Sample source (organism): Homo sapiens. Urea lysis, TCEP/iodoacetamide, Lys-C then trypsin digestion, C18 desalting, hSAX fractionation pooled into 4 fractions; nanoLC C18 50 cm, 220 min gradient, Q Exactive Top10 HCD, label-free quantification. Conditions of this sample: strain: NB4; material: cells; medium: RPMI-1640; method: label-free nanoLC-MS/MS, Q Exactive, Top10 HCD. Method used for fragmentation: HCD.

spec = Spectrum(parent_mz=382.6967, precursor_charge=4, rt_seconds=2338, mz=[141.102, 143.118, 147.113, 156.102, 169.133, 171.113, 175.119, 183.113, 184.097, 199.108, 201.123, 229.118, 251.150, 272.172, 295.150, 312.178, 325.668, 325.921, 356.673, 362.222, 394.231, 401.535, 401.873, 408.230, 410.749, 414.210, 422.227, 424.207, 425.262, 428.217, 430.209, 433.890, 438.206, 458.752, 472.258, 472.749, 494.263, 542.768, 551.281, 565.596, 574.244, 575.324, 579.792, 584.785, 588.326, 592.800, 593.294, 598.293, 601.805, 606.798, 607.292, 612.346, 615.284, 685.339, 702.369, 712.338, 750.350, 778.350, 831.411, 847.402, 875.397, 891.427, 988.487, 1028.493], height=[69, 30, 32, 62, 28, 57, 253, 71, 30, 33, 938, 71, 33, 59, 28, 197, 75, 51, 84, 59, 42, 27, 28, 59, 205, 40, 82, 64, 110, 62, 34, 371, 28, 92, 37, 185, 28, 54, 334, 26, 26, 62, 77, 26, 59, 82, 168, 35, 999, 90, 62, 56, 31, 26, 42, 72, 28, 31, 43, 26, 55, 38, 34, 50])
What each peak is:
175.12 y1
312.18 y2
425.26 y3
588.33 y4
702.37 y5
831.41 y6
494.26 y7(2+)
551.28 y8(2+)
601.81 y9(2+)
401.54 y9(3+)
433.89 y10(3+)
325.67 y10(4+)
229.12 b2
295.15 y2-NH3
685.34 y5-NH3
542.77 y8-NH3(2+)
592.80 y9-H2O(2+)
593.29 y9-NH3(2+)
201.12 a2
171.11 int. PT-CO
199.11 int. PT
251.15 int. IH
414.21 int. YIH
598.29 int. PTNRE
712.34 int. PTNREN
325.92 y10(4+)+i
401.87 y9(3+)+i
Top hit: DLPTNRENYIHR
Posterior probability: 0.99
Mods: none
Elemental formula: C65H102N22O21
Explained intensity: 67%
Cleavages seen: 10 of 11
Order taken from the database: D1-L2